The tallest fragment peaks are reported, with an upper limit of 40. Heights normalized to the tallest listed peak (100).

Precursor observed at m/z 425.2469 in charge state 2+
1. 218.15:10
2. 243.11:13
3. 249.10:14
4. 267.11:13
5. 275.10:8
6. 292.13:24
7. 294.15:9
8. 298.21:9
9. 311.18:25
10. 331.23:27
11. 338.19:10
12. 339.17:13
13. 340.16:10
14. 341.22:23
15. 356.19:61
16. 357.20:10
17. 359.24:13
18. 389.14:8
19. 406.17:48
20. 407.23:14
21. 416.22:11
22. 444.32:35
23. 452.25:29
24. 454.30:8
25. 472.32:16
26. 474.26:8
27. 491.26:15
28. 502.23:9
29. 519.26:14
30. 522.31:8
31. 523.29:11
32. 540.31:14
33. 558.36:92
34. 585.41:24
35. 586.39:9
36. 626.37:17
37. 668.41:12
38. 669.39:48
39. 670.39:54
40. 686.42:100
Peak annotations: 218.15 is y2 +AK, 331.23 is y3 +I, 444.32 is y4 +L, 558.36 is y5 +N, 686.42 is y6 +Q, 292.13 is b2 +YQ, 406.17 is b3 +N, 519.26 is b4 +L, 669.39 is y6-NH3, 275.10 is b2-NH3, 389.14 is b3-NH3, 502.23 is b4-NH3, 491.26 is a4, 243.11 is internal QN, 298.21 is internal LIA, 341.22 is internal NLI, 356.19 is internal QNL
Likeliest peptide: YQNLIAK [confident]
Chemical formula: C39H64N10O11
Calculated monoisotopic mass: 848.4756 Da
Mass error: +4.3 ppm
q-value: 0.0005
Residues whose order the peaks leave open: A6-K7

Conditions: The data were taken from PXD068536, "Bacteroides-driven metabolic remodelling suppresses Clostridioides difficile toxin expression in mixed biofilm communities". Origin (species): Phocaeicola dorei CL02T00C15. Recorded for this sample: strain: CL02T00C15; medium: SAB+ broth. Digestion enzyme: trypsin. The measurements were made on timsTOF Pro.